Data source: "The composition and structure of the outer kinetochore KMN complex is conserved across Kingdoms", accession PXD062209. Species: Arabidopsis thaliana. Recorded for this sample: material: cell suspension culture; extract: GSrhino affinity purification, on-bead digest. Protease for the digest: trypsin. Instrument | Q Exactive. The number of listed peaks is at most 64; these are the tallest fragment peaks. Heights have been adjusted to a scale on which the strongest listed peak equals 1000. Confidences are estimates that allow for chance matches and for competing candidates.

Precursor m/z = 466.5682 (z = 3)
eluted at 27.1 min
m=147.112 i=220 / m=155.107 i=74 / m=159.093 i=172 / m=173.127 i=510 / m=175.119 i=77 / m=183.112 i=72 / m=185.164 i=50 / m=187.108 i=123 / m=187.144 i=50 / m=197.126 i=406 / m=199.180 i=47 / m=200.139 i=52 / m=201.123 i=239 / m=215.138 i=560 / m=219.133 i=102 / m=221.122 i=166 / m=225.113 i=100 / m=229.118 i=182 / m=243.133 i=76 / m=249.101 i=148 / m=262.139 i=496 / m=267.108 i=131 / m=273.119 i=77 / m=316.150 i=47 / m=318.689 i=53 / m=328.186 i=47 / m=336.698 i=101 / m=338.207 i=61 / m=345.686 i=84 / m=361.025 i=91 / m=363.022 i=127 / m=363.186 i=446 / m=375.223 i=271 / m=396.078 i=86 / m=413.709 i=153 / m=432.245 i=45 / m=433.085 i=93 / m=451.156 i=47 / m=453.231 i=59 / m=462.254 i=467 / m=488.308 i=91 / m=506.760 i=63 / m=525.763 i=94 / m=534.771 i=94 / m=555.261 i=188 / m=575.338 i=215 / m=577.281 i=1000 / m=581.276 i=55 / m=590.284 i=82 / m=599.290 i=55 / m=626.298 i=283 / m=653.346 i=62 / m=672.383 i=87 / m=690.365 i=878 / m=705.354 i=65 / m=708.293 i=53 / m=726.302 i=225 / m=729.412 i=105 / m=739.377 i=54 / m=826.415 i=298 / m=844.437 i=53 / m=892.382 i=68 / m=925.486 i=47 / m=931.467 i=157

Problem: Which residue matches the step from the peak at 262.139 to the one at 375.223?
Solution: The difference is 113.084, which corresponds to leucine or isoleucine (L/I), residue mass 113.084.

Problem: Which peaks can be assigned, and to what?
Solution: 173.127 a2, 262.139 y2, 626.298 b12++, 375.223 y3, 201.123 b2, 726.302 b7, 147.112 y1, 575.338 y5, 931.467 y9, 729.412 y7, 336.698 y6++, 225.113 b4-H2O++, 525.763 y10-H2O++, 534.771 y10++, 488.308 y4, 590.284 y11-H2O++, 183.112 b2-H2O, 892.382 b9-H2O, 599.290 y11++, 708.293 b7-H2O, 844.437 y8, 328.186 y6-NH3++

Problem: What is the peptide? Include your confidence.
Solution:
- SLEHSDGPSILDK, very strong, 99%

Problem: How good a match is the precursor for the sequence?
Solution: Calculated m/z: 466.5684; error: -0.5 ppm.

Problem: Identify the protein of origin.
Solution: A_IG002N01.4 protein (A_IG002N01.4, O04604), residues 496 to 508; the same sequence is also encoded elsewhere (other genes: 6).

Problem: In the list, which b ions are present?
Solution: b2, b7 and b12.